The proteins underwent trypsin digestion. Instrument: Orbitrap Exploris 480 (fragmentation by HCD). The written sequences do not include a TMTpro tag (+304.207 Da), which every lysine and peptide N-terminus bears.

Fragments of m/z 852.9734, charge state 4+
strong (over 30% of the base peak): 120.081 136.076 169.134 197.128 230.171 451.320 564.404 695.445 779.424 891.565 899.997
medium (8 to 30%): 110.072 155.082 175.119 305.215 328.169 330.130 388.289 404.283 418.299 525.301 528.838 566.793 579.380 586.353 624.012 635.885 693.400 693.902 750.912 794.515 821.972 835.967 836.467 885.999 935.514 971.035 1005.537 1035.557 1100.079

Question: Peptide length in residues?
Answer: Its length is 23 residues.

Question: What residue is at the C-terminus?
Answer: Lysine, K.

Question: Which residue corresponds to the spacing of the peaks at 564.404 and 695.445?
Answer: The interval measures 131.041 and matches methionine (M), residue mass 131.040.

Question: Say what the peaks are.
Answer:
451.320 y1 +K
564.404 y2 +I
695.445 y3 +M
794.515 y4 +V
891.565 y5 +P
525.301 b2 +GY
528.838 b4^2 +VK
586.353 b5^2 +D
635.885 b6^2 +V
693.400 b7^2 +D
750.912 b8^2 +D
779.424 b9^2 +G
835.967 b10^2 +L
899.997 b11^2 +Q
935.514 b12^2 +A
971.035 b13^2 +A
1035.557 b14^2 +E
1100.079 b15^2 +E
169.134 int PV-CO
197.128 int PV
328.169 int PVM
330.130 int DVD
136.076 Y immonium
305.215 tag ion
693.902 b7^2 M+1
836.467 b10^2 M+1

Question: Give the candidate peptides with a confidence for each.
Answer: GYVKDVDDGLQAAEEVGYPVMIK
How sure: 0.99

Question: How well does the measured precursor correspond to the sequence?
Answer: The calculated m/z is 852.9690, so the error is +5.2 ppm.

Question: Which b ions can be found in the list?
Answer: b2, b4, b5, b6, b7, b8, b9, b10, b11, b12, b13, b14 and b15.

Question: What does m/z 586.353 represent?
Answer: It is b5^2 at m/z 586.353: the first 5 residues (GYVKD), charge 2+.

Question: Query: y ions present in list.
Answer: y1, y2, y3, y4 and y5.